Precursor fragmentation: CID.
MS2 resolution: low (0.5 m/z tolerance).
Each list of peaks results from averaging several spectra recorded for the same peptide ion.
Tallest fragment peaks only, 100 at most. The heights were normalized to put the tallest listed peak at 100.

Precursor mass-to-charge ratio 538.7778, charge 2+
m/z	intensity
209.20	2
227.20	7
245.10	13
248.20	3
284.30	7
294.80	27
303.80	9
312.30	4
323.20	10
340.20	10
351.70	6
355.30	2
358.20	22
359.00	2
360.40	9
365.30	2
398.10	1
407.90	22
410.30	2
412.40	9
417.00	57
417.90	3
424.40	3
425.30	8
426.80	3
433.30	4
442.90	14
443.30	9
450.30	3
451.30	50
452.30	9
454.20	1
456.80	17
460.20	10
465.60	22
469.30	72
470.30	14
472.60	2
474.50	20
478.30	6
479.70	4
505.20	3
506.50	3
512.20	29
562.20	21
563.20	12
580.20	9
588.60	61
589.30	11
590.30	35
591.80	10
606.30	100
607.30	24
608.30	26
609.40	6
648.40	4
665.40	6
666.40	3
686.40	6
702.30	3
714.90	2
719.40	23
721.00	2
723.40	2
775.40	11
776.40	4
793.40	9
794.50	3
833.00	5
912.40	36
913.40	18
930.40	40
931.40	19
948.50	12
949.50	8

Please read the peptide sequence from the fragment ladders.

The precursor appears at m/z 538.7778 with charge 2+; its neutral mass is 1075.541 Da.

y ladder, read from the C-terminal end, beginning with water plus a proton (19.018):
y2 284.30: +265.28 = a gap that could be H + K/Q
y3 355.30: +71.00 = A
y(n) 469.30: +114.00 = a gap consistent with N, or G + G
y(n) 606.30: +137.00 = H
y(n) 719.40: +113.10 = L/I
Difference between MH+ and the last y ion: 357.15 = residues left unassigned

b ions read from the N-terminal end; the starting point is a proton (1.007):
b2 245.10: +244.09 = a gap that could be D + E, or F + P, or L/I + M, or M(+15.99) + P
b3 358.20: +113.10 = L/I
b5 608.30: +250.10 = a gap that could be C + F, or C + M(+15.99), or H + L/I, or S + Y
b6 665.40: +57.10 = G
b(n) 793.40: +128.00 = a gap that could be K/Q, or A + G
b(n) 930.40: +137.00 = H
Remainder from the last b ion to MH+ minus water: 128.14 = K/Q

Across the two ladders, b 665.40 to the complement of y 355.30: 56.86 = G

From these steps alone: [244.09 Da]LLHGGAH(K/Q). L = Leu or Ile.

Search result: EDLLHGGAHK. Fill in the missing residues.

- ED: calculated 244.070, observed 244.09
Its calculated mass is 1075.541 Da, and the precursor gives 1075.541.

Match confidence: 99%
Interpreted peaks:
m/z 227.20: b2-18
m/z 245.10: b2
m/z 284.30: y2
m/z 303.80: y6^2+
m/z 340.20: b3-18
m/z 355.30: y3
m/z 358.20: b3
m/z 360.40: y7^2+
m/z 417.00: y8^2+
m/z 443.30: a4
m/z 469.30: y5
m/z 470.30: y5 M+1
m/z 474.50: y9^2+
m/z 589.30: y6-17
m/z 590.30: b5-18
m/z 606.30: y6
m/z 607.30: y6 M+1
m/z 608.30: b5
m/z 609.40: b5 M+1
m/z 665.40: b6
m/z 666.40: b6 M+1
m/z 702.30: y7-17
m/z 719.40: y7
m/z 775.40: b8-18
m/z 776.40: b8-18 M+1
m/z 793.40: b8
m/z 794.50: b8 M+1
m/z 912.40: b9-18
m/z 913.40: b9-18 M+1
m/z 930.40: b9
m/z 931.40: b9 M+1